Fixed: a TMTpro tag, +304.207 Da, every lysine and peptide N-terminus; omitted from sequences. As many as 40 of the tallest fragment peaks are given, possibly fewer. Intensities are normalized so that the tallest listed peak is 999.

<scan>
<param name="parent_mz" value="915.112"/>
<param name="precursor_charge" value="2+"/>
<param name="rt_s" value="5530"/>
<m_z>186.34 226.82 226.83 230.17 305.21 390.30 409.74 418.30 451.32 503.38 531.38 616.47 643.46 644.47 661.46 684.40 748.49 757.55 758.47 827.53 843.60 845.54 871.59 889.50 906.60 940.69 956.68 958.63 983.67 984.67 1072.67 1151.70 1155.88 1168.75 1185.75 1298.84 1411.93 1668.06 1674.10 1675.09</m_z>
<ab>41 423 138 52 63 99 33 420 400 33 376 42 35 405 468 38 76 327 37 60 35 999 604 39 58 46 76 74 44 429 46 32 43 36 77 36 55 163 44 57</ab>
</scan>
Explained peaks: y1 +K = 451.32, y3 +PI = 661.46, y4 +S = 748.49, y5 +P = 845.54, y6 +I = 958.63, y7 +N = 1072.67, y8 +L = 1185.75, y9 +L = 1298.84, y10 +L = 1411.93, b1 +L = 418.30, b2 +L = 531.38, b3 +L = 644.47, b4 +L = 757.55, b5 +N = 871.59, b6 +I = 984.67, y5-H2O = 827.53, a1 = 390.30, a2 = 503.38, a3 = 616.47, a5 = 843.60, a6 = 956.68, prec-NH3 2+ = 906.60, intact tag = 305.21
Possible peptides:
1) LLLLNIPSPIK (0.99)
Theoretical neutral mass: 1828.2047 Da | Matched intensity: 80% | Bond coverage: 9 of 10 | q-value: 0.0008 | Precursor neutral mass: 1828.209 Da | Residues the ladder does not order: P9-I10

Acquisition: Protease: trypsin. MS used: Orbitrap Fusion Lumos.